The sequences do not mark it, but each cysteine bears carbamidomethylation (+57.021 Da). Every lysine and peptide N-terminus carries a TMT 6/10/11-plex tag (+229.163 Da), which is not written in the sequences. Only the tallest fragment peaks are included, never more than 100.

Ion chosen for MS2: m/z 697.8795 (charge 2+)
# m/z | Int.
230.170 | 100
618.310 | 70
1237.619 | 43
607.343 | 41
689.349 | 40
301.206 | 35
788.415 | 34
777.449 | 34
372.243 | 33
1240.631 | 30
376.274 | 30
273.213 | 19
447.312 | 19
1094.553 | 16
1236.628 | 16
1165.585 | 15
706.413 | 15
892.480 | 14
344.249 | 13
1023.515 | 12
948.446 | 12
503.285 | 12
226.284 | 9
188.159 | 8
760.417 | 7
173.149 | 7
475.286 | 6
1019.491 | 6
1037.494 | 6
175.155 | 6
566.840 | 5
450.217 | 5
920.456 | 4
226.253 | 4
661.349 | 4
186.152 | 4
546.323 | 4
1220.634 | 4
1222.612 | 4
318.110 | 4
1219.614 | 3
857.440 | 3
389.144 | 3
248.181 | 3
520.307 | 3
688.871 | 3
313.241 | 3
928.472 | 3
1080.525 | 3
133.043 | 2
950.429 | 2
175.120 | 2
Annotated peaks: whole tag at 230.170, b4 at 618.310, y3 at 607.343, b5 at 689.349, b1 at 301.206, b6 at 788.415, y5 at 777.449, b2 at 372.243, y1 at 376.274, a1 at 273.213, y2 at 447.312, y8 at 1094.553, y4 at 706.413, y6 at 892.480, a2 at 344.249, y7 at 1023.515, b7 at 948.446, b3 at 503.285, y5-NH3 at 760.417, a3 at 475.286, b8 at 1019.491, a7 at 920.456, a5 at 661.349, internal-AMD at 318.110, precursor-H2O(2+) at 688.871, Imm-C(cam) at 133.043
First choice: AAMDAVCAK
Confidence: very strong
Not ruled out: nothing close
Modifications: only the fixed ones
Monoisotopic mass: 1393.7463 Da
Precursor error: -1.4 ppm
Matched intensity: 75%
Cleavages seen: 8 of 8
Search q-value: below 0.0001
Protein: N-alpha-acetyltransferase 40 (NAA40, Q86UY6)
Protein's organism: Homo sapiens

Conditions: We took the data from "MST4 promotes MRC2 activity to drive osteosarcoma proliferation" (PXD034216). The biological material was derived from Homo sapiens. The sample: strain: SaOS-2; material: osteosarcoma cells; tmt mix: MST4 overexpression and empty vector control, three replicates each. Digestion was done with trypsin. Tandem mass spectra were obtained on Orbitrap Fusion by means of HCD fragmentation.